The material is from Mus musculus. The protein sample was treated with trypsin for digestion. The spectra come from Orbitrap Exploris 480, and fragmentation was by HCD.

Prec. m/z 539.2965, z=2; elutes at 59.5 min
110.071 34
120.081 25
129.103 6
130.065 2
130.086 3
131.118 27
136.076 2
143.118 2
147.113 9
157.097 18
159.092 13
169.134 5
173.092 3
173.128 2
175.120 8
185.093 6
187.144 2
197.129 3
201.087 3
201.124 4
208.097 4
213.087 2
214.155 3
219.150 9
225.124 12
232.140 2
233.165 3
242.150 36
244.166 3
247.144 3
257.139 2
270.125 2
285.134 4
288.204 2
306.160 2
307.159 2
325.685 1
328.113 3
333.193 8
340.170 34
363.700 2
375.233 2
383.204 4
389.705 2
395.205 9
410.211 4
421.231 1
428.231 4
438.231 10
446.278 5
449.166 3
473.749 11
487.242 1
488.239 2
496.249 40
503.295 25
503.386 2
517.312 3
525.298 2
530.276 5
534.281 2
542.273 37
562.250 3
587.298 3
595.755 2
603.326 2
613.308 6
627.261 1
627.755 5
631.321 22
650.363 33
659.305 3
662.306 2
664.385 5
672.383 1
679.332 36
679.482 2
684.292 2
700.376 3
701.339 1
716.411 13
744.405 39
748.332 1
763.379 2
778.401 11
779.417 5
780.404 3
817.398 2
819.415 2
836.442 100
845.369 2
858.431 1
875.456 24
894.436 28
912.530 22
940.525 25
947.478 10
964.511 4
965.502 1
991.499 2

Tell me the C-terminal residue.
It is arginine (R).

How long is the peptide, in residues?
It contains 9 residues.

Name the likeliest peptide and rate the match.
LQWFGATVR (confidence 99%)

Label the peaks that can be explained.
| m/z | ion |
|---|---|
| 175.120 | y1 |
| 375.233 | y3 |
| 446.278 | y4 |
| 503.295 | y5 |
| 650.363 | y6 |
| 325.685 | y6(2+) |
| 836.442 | y7 |
| 242.150 | b2 |
| 428.231 | b3 |
| 819.415 | y7-17 |
| 947.478 | y8-17 |
| 473.749 | y8-18(2+) |
| 225.124 | b2-17 |
| 214.155 | a2 |
| 120.081 | imm. F |
| 159.092 | imm. W |

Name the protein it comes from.
Integrin alpha-5 (Itga5, P11688), residues 142 to 150.

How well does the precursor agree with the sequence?
The theoretical value, m/z 539.2956, yields a relative error of +1.6 ppm.

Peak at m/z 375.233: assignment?
At m/z 375.233 the ion is y3, which denotes the last 3 residues (TVR), charge 1+.

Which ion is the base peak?
The peak at m/z 836.442 is assigned to y7, which represents the last 7 residues (WFGATVR), charge 1+.